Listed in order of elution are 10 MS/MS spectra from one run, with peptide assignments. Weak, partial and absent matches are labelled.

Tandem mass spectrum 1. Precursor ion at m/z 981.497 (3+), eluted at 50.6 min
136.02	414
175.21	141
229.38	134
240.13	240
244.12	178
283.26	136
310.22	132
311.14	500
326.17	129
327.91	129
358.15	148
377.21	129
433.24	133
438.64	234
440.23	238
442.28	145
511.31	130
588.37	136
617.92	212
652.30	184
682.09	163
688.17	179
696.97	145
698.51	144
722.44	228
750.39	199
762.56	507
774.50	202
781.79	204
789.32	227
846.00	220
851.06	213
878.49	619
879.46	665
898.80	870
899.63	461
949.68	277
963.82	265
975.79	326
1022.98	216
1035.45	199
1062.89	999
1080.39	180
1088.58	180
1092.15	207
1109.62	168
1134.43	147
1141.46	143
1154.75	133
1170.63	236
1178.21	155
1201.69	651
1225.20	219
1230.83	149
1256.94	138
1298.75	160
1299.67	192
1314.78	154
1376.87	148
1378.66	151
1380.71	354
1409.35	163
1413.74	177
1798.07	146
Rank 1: QQAQFTNPETPGYVGFANLPNQVHRK selected as M+1
Match confidence: fairly high
Close rivals: none in contention
Assignments: 136.02 (imm(Y)), 240.13 (b2-NH3), 310.22 (b3-H2O), 311.14 (b3-NH3), 440.23 (y3), 878.49 (y7), 898.80 (y16++), 949.68 (y17++), 1062.89 (y19++), 1088.58 (y9-NH3), 1201.69 (b22++), 1298.75 (y23-H2O++), 1299.67 (b12), 1380.71 (y12)

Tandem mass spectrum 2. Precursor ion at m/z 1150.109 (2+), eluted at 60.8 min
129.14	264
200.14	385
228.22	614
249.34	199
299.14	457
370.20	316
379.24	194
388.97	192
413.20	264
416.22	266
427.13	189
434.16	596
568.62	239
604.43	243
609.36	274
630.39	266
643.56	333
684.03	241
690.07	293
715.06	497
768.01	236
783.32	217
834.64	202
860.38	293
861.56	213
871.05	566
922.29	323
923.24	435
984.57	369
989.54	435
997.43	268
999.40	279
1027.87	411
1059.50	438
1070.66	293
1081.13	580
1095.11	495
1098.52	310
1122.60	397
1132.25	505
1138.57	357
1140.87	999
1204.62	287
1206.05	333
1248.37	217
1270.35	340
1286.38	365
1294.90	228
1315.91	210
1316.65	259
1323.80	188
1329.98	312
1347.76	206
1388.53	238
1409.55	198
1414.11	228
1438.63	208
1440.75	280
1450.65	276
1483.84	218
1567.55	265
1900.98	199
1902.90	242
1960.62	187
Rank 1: NLAVGHDNYIELVANLKEGTK selected as M+1
Match confidence: fairly high
Close rivals: none in contention
Assignments: 129.14 (y1-H2O), 200.14 (a2), 228.22 (b2), 299.14 (b3), 370.20 (a4), 416.22 (y4-H2O), 427.13 (a5), 434.16 (y4), 860.38 (y8), 984.57 (b9), 1140.87 (precursor-H2O++), 1438.63 (b13), 1900.98 (y17)

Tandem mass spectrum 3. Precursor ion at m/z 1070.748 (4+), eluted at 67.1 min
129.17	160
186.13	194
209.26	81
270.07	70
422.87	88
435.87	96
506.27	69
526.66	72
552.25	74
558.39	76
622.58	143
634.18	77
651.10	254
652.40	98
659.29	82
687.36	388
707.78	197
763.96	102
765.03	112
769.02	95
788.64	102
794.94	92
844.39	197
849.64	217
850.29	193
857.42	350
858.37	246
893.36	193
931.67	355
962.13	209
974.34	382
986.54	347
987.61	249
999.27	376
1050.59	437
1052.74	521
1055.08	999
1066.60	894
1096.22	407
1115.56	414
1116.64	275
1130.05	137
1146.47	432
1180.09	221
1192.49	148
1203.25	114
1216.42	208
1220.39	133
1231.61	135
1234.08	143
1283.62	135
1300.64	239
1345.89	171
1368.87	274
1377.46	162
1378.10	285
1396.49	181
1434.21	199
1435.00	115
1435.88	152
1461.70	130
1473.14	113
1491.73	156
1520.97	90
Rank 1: ISSM[Oxidation]NSAHC[Trioxidation]EHVEDEGESRYVLTDIIGKEEGIGVENLR
Match confidence: very low
Close rivals: none in contention
Assignments: 422.87 (b8++), 558.39 (y10++), 651.10 (y12++), 687.36 (y6), 763.96 (y14++), 844.39 (b8), 857.42 (y8), 858.37 (y8 isotope), 974.34 (y26+++), 986.54 (y9), 987.61 (y9 isotope), 1050.59 (y19-H2O++), 1066.60 (precursor-H2O++++), 1096.22 (y29+++), 1115.56 (y10), 1116.64 (y10 isotope), 1146.47 (y30+++), 1283.62 (y12-NH3), 1300.64 (y12), 1377.46 (b24++), 1396.49 (y25++), 1434.21 (b25++)

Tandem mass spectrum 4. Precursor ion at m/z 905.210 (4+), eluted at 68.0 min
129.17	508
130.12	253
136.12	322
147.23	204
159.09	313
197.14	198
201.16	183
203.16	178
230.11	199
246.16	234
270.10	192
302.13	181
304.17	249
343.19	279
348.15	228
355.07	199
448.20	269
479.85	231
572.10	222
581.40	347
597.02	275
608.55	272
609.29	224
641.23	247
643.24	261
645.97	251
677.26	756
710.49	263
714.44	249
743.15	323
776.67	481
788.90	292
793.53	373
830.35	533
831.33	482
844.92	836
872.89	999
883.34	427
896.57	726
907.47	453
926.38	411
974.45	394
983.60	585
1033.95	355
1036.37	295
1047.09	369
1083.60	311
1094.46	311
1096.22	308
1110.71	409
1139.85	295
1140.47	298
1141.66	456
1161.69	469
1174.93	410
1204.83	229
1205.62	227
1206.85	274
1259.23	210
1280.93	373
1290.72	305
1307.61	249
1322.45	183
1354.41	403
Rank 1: FLRSVGDGETVEFDVVEGEKGAEAANVTGPGGVPVK selected as M+1
Match confidence: fairly high
Close rivals: none in contention
Assignments: 129.17 (y1-H2O), 147.23 (y1), 246.16 (y2), 302.13 (b5++), 343.19 (y3), 581.40 (b11++), 643.24 (b6-NH3), 645.97 (b12++), 710.49 (y8), 776.67 (y24+++ or y17++), 983.60 (y21++), 1033.95 (b19++), 1161.69 (b22++ or b11), 1290.72 (b12), 1354.41 (b26++)

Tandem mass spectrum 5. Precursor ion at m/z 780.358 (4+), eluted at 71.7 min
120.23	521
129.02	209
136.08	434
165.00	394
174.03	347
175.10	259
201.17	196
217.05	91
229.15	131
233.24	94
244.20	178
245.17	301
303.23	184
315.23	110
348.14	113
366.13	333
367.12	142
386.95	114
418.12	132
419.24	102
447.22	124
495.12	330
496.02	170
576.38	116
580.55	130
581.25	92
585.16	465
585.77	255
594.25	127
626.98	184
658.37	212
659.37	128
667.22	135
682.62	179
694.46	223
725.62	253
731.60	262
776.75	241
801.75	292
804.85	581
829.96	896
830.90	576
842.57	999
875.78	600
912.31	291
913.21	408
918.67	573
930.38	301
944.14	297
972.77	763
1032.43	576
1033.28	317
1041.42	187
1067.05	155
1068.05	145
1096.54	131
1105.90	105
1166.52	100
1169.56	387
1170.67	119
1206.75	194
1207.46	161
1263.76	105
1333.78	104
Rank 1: FW[Dioxidation]EVISDEHGIDPTGAYHGDSDLQLER
Match confidence: fairly high
Close rivals: none in contention
Assignments: 120.23 (imm(F)), 136.08 (imm(Y)), 175.10 (y1), 348.14 (b2-H2O), 366.13 (b2), 495.12 (b3), 594.25 (b4), 658.37 (y5), 694.46 (y19+++), 804.85 (y22+++), 829.96 (b14++ or y15++), 842.57 (y23+++), 875.78 (y24+++), 918.67 (y25+++), 944.14 (y17++), 972.77 (y18++), 1032.43 (y9), 1033.28 (y9 isotope), 1041.42 (y19++), 1096.54 (y20-H2O++), 1105.90 (y20++), 1169.56 (y10), 1170.67 (y10 isotope), 1206.75 (y22++)

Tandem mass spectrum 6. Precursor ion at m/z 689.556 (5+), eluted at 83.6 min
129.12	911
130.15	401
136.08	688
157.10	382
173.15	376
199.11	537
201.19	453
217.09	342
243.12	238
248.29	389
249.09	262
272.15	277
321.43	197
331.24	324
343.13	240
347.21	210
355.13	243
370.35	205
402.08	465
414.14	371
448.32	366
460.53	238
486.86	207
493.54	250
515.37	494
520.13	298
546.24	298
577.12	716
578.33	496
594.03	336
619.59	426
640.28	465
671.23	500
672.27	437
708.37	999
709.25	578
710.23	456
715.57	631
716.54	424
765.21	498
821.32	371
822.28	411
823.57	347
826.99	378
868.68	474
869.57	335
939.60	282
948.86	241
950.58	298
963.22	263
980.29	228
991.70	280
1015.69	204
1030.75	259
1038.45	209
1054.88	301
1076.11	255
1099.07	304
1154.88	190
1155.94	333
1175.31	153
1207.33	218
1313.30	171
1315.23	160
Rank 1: LSSNTLHYIHIEQLDKISESPSEIMESLTK selected as M+1
Match confidence: fairly high
Close rivals: none in contention
Assignments: 129.12 (y1-H2O), 136.08 (imm(Y)), 173.15 (a2), 201.19 (b2), 248.29 (y2), 343.13 (y3-H2O), 402.08 (b4), 448.32 (y4), 515.37 (b9++), 577.12 (y5), 640.28 (b11++), 708.37 (y6), 709.25 (y6 isotope), 821.32 (y7), 950.58 (y8), 1038.45 (b18-H2O++ or b18-NH3++), 1154.88 (b20++)

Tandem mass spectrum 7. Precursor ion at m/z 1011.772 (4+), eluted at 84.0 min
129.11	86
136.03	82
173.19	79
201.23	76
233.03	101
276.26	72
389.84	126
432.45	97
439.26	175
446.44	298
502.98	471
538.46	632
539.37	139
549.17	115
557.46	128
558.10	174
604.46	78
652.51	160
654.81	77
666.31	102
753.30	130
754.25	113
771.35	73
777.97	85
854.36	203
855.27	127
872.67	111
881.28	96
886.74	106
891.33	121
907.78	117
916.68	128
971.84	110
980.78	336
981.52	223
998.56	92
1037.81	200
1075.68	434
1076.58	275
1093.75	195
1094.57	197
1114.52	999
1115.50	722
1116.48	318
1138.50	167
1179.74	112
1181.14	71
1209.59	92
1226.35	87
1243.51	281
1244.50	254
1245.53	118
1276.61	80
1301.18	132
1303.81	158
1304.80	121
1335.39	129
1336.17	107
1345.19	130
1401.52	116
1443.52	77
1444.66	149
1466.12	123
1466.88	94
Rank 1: HGIRNSLLLAPMPTASTAQILGNNESIEPYTSNIYTR selected as M+1
Match confidence: low
Close rivals: HGIRNSLLLAPMPTASTAQ[Deamidated]ILGNNESIEPYTSNIYTR (very low); HGIRNSLLLAPMPTASTAQILGN[Deamidated]NESIEPYTSNIYTR (very low)
Assignments (first sequence): 136.03 (imm(Y)), 233.03 (b4++), 276.26 (y2), 389.84 (b7++), 439.26 (y3), 446.44 (b8++), 502.98 (b9++), 538.46 (b10++), 558.10 (y9++), 652.51 (b12++), 666.31 (y5), 753.30 (y6), 854.36 (y7), 855.27 (y7 isotope), 881.28 (b17++), 891.33 (b8), 916.68 (b18++), 980.78 (b19++), 1075.68 (b10), 1076.58 (b10 isotope), 1093.75 (b21++), 1114.52 (y9), 1115.50 (y9 isotope), 1243.51 (y10), 1244.50 (y10 isotope), 1301.18 (b25++), 1303.81 (b12), 1304.80 (b12 isotope), 1335.39 (b26-H2O++), 1443.52 (y12)

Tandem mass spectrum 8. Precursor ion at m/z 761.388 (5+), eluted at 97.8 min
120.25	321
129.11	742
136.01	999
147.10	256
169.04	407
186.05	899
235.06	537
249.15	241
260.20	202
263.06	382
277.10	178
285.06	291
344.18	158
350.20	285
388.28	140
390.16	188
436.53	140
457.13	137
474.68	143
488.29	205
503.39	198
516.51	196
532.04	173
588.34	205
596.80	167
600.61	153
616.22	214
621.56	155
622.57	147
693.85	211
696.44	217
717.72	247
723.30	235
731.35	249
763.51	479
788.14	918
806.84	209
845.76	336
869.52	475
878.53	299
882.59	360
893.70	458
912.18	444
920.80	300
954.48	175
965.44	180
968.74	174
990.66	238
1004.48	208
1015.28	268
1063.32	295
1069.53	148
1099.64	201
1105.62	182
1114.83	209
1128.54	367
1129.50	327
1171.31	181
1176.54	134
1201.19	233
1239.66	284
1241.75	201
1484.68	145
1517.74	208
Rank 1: YVDQGGNKRPGAFAIYLEPWHYDVFDFLDLKK selected as M+1
Match confidence: high
Close rivals: none in contention
Assignments: 120.25 (imm(F)), 129.11 (y1-H2O), 136.01 (imm(Y)), 147.10 (y1), 235.06 (a2), 263.06 (b2), 350.20 (a3), 388.28 (y3), 488.29 (b4-H2O), 503.39 (y4), 731.35 (b14++), 763.51 (y6), 788.14 (b15++), 869.52 (b16++), 878.53 (y7), 893.70 (b23+++), 912.18 (y14++), 990.66 (b18++), 1099.64 (y28+++), 1105.62 (y17-H2O++), 1114.83 (y17++), 1171.31 (y18++), 1239.66 (y10)

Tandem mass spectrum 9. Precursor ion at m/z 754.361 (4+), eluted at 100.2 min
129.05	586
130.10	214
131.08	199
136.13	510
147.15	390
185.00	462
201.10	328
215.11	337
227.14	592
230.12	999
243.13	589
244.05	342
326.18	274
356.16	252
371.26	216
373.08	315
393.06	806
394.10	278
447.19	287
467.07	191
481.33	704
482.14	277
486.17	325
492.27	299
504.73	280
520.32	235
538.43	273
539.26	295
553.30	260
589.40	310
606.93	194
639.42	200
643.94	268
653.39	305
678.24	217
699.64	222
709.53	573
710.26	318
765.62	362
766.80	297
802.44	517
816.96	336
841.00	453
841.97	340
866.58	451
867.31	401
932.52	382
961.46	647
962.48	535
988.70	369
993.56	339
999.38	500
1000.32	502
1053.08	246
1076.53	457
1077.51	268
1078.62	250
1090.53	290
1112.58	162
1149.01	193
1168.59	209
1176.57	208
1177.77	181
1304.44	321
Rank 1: no peptide assigned

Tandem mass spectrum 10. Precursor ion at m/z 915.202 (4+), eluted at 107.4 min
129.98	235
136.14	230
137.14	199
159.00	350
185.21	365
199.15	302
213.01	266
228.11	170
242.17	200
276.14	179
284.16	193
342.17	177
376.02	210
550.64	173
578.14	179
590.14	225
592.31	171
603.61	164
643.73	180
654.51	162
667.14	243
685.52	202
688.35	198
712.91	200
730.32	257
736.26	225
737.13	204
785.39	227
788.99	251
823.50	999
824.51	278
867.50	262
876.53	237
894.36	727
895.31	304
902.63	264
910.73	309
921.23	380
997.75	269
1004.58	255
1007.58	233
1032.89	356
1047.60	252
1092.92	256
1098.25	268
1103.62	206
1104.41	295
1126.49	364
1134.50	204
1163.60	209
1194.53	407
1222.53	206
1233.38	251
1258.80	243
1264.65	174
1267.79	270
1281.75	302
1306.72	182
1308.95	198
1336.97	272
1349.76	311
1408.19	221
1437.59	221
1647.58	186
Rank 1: LVEFLSYHNNSTLQFEAAWALTNIASGTSDQTK selected as M+1
Match confidence: medium
Close rivals: none in contention
Assignments: 129.98 (y1-NH3), 136.14 (imm(Y)), 159.00 (imm(W)), 185.21 (a2), 213.01 (b2), 342.17 (b3), 376.02 (y3), 578.14 (y5), 736.26 (y7), 823.50 (y8), 824.51 (y8 isotope), 894.36 (y9), 895.31 (y9 isotope), 910.73 (precursor-H2O++++), 997.75 (b17++), 1007.58 (y10), 1032.89 (b18++), 1103.62 (b9), 1104.41 (y11-NH3), 1126.49 (y21++ or b19++), 1222.53 (y12)

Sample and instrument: The sample analysed here came from Xenopus laevis. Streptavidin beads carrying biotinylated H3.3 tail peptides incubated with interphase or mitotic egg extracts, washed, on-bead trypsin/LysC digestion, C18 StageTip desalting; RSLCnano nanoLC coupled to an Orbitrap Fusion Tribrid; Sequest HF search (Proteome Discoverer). Conditions of this sample: material: egg extract; extract: biotinylated H3.3 N-terminal tail peptide pull-down, streptavidin beads. Protease for the digest: trypsin. Fragment ions were generated by HCD. Fragment m/z values are accurate only to about 0.5.